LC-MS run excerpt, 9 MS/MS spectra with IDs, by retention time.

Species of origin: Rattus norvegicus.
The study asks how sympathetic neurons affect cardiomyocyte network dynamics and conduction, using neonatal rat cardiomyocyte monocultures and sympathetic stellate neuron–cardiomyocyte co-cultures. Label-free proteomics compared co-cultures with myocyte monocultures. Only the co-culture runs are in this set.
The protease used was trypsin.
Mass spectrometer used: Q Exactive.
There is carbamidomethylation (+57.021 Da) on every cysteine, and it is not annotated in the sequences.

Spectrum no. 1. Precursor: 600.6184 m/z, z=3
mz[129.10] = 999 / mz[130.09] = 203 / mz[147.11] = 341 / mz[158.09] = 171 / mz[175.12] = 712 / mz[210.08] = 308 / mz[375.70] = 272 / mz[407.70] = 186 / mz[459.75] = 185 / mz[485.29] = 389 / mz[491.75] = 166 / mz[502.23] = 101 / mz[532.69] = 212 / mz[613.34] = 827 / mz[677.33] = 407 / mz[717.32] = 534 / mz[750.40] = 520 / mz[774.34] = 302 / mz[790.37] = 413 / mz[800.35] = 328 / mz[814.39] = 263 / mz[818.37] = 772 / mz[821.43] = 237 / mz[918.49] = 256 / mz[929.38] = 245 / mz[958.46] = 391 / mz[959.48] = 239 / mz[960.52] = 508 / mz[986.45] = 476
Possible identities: {"SREEASGTPAHQM(+15.99)NLR": 0.90}
Peak annotations:
y1 175.12
y5 677.33
y6 814.39
y6^2 407.70
y8^2 491.75
b4 502.23
b7 717.32
b8 818.37
b10 986.45
y1-17 158.09
y4-64 485.29
y5-64 613.34
y6-64 750.40
y6-64^2 375.70
y8-64 918.49
y8-64^2 459.75
b8-18 800.35
a8 790.37
a10 958.46

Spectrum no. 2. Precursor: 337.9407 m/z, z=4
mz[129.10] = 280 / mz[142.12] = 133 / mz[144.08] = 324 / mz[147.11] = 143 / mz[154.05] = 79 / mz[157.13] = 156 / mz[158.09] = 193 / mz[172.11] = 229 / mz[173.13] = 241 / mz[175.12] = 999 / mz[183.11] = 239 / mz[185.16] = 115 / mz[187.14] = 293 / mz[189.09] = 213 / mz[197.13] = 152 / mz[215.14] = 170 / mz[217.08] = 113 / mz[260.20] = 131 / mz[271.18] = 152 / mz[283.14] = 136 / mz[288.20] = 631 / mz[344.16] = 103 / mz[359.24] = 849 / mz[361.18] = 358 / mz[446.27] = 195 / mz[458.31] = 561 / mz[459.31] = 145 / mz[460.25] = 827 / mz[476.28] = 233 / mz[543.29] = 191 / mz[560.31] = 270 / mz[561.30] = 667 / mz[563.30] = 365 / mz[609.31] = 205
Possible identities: {"KHNQTPGQVALR": 0.90}
Peak annotations:
y1 175.12
y2 288.20
y3 359.24
y4 458.31
b5 609.31
y1-17 158.09
y2-17 271.18
y9-18^2 476.28
int PGQ 283.14
int NQT 344.16

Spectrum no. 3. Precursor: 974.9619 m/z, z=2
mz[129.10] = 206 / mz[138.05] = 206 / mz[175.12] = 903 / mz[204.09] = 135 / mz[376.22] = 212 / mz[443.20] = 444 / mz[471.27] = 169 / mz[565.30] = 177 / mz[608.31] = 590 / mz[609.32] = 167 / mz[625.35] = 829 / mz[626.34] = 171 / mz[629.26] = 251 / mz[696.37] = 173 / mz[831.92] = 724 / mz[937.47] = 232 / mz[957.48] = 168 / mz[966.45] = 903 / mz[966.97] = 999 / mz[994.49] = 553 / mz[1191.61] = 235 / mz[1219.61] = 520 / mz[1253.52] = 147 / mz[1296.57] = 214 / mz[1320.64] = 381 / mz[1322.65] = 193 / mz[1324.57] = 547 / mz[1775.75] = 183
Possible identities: {"NGDRGETGPAGPSGAPGPAGAR": 0.90}
Peak annotations:
y1 175.12
y5 471.27
y7 625.35
y8 696.37
y11 937.47
y12 994.49
y15 1219.61
y16 1320.64
y19^2 831.92
b4 443.20
b6 629.26
b15 1324.57
y7-17 608.31
precursor-17^2 966.45

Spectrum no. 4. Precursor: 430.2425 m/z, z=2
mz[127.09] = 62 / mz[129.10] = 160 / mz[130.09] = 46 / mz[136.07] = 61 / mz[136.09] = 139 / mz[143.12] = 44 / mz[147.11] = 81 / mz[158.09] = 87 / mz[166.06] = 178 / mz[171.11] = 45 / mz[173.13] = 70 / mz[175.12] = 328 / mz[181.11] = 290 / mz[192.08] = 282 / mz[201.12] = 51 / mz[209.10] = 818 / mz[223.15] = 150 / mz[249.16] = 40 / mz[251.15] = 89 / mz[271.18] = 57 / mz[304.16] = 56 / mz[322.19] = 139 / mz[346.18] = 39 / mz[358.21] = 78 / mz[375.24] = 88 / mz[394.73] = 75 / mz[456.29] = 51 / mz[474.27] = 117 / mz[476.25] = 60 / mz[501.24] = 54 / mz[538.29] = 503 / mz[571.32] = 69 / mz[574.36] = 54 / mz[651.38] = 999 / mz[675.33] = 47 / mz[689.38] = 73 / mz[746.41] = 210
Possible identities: {"AHLYSLR": 0.99}
Peak annotations:
y1 175.12
y3 375.24
y4 538.29
y5 651.38
y6^2 394.73
b2 209.10
b3 322.19
y1-17 158.09
y2-17 271.18
y3-17 358.21
a2 181.11
int HL-28 223.15
int HL 251.15
imm Y 136.07

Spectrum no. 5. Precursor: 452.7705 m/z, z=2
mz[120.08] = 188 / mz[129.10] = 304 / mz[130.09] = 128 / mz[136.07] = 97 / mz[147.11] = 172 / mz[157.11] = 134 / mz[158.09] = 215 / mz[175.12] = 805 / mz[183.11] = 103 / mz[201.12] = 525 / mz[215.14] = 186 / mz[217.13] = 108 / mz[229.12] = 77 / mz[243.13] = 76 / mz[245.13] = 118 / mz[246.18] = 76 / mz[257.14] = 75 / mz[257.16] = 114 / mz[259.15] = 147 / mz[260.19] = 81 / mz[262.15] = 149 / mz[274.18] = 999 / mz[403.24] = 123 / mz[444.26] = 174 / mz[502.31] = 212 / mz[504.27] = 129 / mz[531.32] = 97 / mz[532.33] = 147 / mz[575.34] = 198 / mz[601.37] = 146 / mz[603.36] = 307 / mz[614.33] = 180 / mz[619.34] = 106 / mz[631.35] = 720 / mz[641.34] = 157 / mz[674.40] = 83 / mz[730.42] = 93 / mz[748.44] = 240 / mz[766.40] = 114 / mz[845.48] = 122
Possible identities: {"RFVVEVR": 0.99}
Peak annotations:
y1 175.12
y2 274.18
y5 601.37
y6 748.44
b3 403.24
b4 502.31
b5 631.35
b6 730.42
y1-18 157.11
y1-17 158.09
y2-17 257.16
b5-17 614.33
a5 603.36
precursor-17^2 444.26
int VE-28 201.12
int VE 229.12
imm F 120.08

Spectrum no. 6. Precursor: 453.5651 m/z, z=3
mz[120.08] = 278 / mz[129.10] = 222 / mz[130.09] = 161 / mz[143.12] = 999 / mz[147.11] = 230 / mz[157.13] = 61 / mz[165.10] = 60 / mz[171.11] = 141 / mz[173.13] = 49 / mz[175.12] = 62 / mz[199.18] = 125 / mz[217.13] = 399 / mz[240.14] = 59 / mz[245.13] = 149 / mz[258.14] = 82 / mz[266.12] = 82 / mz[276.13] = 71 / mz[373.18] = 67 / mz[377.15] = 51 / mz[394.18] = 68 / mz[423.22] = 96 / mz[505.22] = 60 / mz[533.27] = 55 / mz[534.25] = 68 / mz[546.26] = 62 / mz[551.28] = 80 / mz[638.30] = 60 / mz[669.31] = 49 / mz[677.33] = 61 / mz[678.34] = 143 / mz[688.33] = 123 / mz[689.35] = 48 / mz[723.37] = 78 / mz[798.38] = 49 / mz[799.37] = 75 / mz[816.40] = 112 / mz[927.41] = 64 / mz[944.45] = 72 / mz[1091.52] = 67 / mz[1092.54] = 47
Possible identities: {"GIPFQQHQFEK": 0.99}
Peak annotations:
y1 147.11
y3 423.22
y4 551.28
y5 688.33
y6 816.40
y7 944.45
y8 1091.52
y8^2 546.26
b2 171.11
y1-18 129.10
y1-17 130.09
y2-18 258.14
y4-18 533.27
y4-17 534.25
y6-18 798.38
y6-17 799.37
y7-17 927.41
a2 143.12
int PF-28 217.13
int PF 245.13
int QH 266.12
int FQ 276.13
int PFQ 373.18
int QQH 394.18
int PFQQH 638.30
imm F 120.08

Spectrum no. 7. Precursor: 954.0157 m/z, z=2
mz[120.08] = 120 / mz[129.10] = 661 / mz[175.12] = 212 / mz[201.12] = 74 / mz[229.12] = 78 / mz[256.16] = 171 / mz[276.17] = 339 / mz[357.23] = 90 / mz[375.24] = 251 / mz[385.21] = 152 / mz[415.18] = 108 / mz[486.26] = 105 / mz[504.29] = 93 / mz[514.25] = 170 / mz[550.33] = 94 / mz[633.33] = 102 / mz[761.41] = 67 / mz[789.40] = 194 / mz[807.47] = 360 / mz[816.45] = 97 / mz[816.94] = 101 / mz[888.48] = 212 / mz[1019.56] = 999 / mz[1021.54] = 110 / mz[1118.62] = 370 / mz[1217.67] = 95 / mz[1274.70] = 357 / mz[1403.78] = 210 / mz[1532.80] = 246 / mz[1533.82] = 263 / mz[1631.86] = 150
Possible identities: {"FKVEEGVVPDKEYVLR": 0.99}
Peak annotations:
y1 175.12
y4 550.33
y6 807.47
y8 1019.56
y9 1118.62
y10 1217.67
y11 1274.70
y12 1403.78
y13 1532.80
y14 1631.86
y14^2 816.45
b2 276.17
b3 375.24
b4 504.29
b5 633.33
b7 789.40
b8 888.48
b3-18 357.23
int VE-28 201.12
int VE 229.12
int GVV 256.16
int EGVV 385.21
int VEEG 415.18
imm F 120.08

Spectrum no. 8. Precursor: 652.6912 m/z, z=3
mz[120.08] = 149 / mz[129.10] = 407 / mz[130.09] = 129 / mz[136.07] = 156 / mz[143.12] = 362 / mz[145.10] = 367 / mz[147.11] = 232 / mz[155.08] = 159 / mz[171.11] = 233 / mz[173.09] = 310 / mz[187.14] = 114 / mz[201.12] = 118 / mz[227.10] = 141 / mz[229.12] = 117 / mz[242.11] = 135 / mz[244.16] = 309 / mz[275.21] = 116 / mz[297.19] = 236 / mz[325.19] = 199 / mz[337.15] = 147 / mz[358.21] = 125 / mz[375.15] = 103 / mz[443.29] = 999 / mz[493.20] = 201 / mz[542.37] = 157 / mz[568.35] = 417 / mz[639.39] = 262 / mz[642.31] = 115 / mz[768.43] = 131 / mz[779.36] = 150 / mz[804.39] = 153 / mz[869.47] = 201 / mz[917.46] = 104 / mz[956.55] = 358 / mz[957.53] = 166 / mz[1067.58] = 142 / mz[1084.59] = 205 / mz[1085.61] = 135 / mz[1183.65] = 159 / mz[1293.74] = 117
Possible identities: {"ATSTADLLVQGEEVVPAKK": 0.90}
Peak annotations:
y1 147.11
y2 275.21
y4 443.29
y5 542.37
y9 956.55
y10 1084.59
y11 1183.65
b2 173.09
y1-18 129.10
y1-17 130.09
y10-17 1067.58
b2-18 155.08
b3-18 242.11
b7-18 642.31
a2 145.10
int DL-28 201.12
int DL 229.12
int PAK 297.19
Likely also present: VAPEEHPTLLTEAPLNPK [z=3] - b2 171.11, y2 244.16, y3 358.21, y5 568.35, y8 869.47, y12 1293.74

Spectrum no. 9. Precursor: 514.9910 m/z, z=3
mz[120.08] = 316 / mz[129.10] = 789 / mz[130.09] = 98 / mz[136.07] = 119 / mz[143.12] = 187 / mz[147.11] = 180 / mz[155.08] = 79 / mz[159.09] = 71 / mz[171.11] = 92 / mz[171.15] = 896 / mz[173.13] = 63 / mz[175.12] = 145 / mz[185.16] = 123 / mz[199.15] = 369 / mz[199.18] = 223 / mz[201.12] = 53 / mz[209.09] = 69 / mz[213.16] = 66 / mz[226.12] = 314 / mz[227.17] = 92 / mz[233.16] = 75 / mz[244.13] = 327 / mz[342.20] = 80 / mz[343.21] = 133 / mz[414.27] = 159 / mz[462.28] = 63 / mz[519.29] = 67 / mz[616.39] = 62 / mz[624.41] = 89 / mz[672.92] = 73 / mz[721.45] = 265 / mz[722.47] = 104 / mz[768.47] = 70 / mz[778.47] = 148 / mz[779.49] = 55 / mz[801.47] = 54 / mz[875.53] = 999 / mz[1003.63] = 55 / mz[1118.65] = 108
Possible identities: {"VVILDKPGPPIGPIK": 0.99}
Peak annotations:
y1 147.11
y4 414.27
y6 624.41
y7 721.45
y8 778.47
y9 875.53
y10 1003.63
y11 1118.65
y12^2 616.39
y13^2 672.92
b2 199.15
y1-18 129.10
y1-17 130.09
a2 171.15
int IG-28 143.12
int PG 155.08
int IG 171.11
int VI-28 185.16
int IL-28 199.18
int VI 213.16
int IL 227.17
int DK 244.13
int ILD 342.20